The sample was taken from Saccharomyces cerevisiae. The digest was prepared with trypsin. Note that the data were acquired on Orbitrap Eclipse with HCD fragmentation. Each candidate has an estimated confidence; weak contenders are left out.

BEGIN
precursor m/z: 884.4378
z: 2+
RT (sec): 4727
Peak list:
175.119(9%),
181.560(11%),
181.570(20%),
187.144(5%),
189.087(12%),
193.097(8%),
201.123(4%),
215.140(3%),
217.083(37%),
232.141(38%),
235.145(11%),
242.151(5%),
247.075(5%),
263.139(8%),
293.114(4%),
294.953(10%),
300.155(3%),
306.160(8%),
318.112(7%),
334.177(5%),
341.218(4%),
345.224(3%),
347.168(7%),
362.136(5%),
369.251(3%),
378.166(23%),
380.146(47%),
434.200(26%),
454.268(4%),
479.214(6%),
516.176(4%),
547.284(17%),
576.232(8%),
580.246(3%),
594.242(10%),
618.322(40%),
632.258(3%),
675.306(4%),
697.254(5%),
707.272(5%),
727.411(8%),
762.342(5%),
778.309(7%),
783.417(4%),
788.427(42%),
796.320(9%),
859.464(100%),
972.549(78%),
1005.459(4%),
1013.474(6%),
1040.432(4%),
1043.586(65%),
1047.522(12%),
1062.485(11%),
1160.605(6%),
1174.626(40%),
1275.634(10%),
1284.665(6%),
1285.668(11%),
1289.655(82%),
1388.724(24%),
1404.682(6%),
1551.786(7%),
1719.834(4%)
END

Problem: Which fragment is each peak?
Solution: 175.119 = y1 +R | 232.141 = y2 +G | 347.168 = y3 +D | 434.200 = y4 +S | 547.284 = y5 +L | 618.322 = y6 +A | 788.427 = y7 +K[Acetyl] | 859.464 = y8 +A | 972.549 = y9 +I | 1043.586 = y10 +A | 1174.626 = y11 +M | 1289.655 = y12 +D | 1388.724 = y13 +V | 1551.786 = y14 +Y | 217.083 = b2 +SE | 380.146 = b3 +Y | 479.214 = b4 +V | 594.242 = b5 +D | 796.320 = b7 +MA | 362.136 = b3-18 | 576.232 = b5-18 | 707.272 = b6-18 | 778.309 = b7-18 | 1404.682 = b13-17 | 189.087 = a2 | 201.123 = internal LS | 235.145 = internal YV-28 | 242.151 = internal AK[Acetyl] | 247.075 = internal DM | 263.139 = internal YV | 293.114 = internal EY | 318.112 = internal DMA | 378.166 = internal YVD

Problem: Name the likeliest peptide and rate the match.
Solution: {"SEYVDMAIAK[Acetyl]ALSDGR": "99%"}

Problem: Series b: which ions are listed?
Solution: b2, b3, b4, b5 and b7.